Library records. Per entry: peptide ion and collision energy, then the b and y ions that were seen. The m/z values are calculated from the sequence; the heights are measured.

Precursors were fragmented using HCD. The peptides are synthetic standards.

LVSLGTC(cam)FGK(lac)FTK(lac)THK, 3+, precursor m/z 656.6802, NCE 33
BEGIN PEAKS
Peak: 147.11 / 30 y1
Peak: 213.16 / 100 b2
Peak: 284.17 / 12 y2
Peak: 300.19 / 24 b3
Peak: 385.22 / 38 y3
Peak: 585.34 / 20 y4
Peak: 686.38 / 40 y5
Peak: 833.45 / 76 y6
Peak: 935.47 / 31 b9
Peak: 1033.57 / 24 y7
Peak: 1090.59 / 91 y8
Peak: 1237.66 / 54 y9
END PEAKS

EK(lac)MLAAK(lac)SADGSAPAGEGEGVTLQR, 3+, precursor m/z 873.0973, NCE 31
BEGIN PEAKS
Peak: 175.12 / 45 y1
Peak: 303.18 / 26 y2
Peak: 323.17 / 8 b5^2+
Peak: 330.17 / 86 b2
Peak: 416.26 / 4 y3
Peak: 430.24 / 8 y8^2+
Peak: 461.21 / 22 b3
Peak: 517.31 / 41 y4
Peak: 574.29 / 40 b4
Peak: 607.31 / 30 y12^2+
Peak: 642.83 / 8 y13^2+
Peak: 645.33 / 44 b5
Peak: 673.40 / 16 y6
Peak: 714.86 / 11 y15^2+
Peak: 716.36 / 11 b6
Peak: 751.36 / 6 b14^2+
Peak: 772.37 / 3 y16^2+
Peak: 815.39 / 44 b16^2+
Peak: 851.41 / 37 y18^2+
Peak: 859.46 / 42 y8
Peak: 916.48 / 4 b7
Peak: 988.51 / 26 y9
Peak: 1022.50 / 18 y21^2+
Peak: 1045.53 / 31 y10
Peak: 1074.55 / 5 b9
Peak: 1116.56 / 47 y11
Peak: 1144.56 / 9 y23^2+
Peak: 1189.58 / 18 b10
Peak: 1213.62 / 100 y12
Peak: 1222.09 / 3 b24^2+
Peak: 1284.65 / 5 y13
Peak: 1333.63 / 2 b12
Peak: 1404.67 / 14 b13
Peak: 1428.71 / 4 y15
END PEAKS

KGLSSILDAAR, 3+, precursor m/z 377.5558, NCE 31
BEGIN PEAKS
Peak: 175.12 / 23 y1
Peak: 186.12 / 3 b2
Peak: 216.61 / 1 y4^2+
Peak: 246.16 / 6 y2
Peak: 273.16 / 3 y5^2+
Peak: 299.21 / 3 b3
Peak: 317.19 / 40 y3
Peak: 386.24 / 2 b4
Peak: 432.22 / 100 y4
Peak: 443.26 / 1 b9^2+
Peak: 473.27 / 32 b5
Peak: 545.30 / 52 y5
Peak: 586.36 / 55 b6
Peak: 658.39 / 1 y6
Peak: 699.44 / 6 b7
Peak: 814.47 / 3 b8
Peak: 832.45 / 1 y8
END PEAKS

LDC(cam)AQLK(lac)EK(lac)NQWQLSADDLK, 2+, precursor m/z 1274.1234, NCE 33
BEGIN PEAKS
Peak: 147.11 / 26 y1
Peak: 260.20 / 45 y2
Peak: 375.22 / 34 y3
Peak: 648.32 / 100 y6
Peak: 761.40 / 74 y7
Peak: 1075.54 / 37 y9
Peak: 1317.64 / 37 y11
END PEAKS

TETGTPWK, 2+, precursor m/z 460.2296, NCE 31
BEGIN PEAKS
Peak: 147.11 / 68 y1
Peak: 231.10 / 73 b2
Peak: 332.15 / 5 b3
Peak: 333.19 / 12 y2
Peak: 430.24 / 66 y3
Peak: 531.29 / 5 y4
Peak: 587.27 / 4 b6
Peak: 588.31 / 13 y5
Peak: 689.36 / 100 y6
Peak: 818.40 / 8 y7
END PEAKS

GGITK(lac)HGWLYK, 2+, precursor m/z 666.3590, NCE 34
BEGIN PEAKS
Peak: 147.11 / 1 y1
Peak: 228.13 / 1 b3
Peak: 310.18 / 1 y2
Peak: 329.18 / 1 b4
Peak: 423.26 / 1 y3
Peak: 666.36 / 100 b6
Peak: 666.36 / 100 y5
END PEAKS

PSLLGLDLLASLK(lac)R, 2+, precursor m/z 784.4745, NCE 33
BEGIN PEAKS
Peak: 175.12 / 100 y1
Peak: 185.09 / 39 b2
Peak: 298.18 / 93 b3
Peak: 575.35 / 37 y4
Peak: 646.39 / 28 y5
Peak: 759.47 / 35 y6
Peak: 987.58 / 34 y8
Peak: 1157.69 / 68 y10
END PEAKS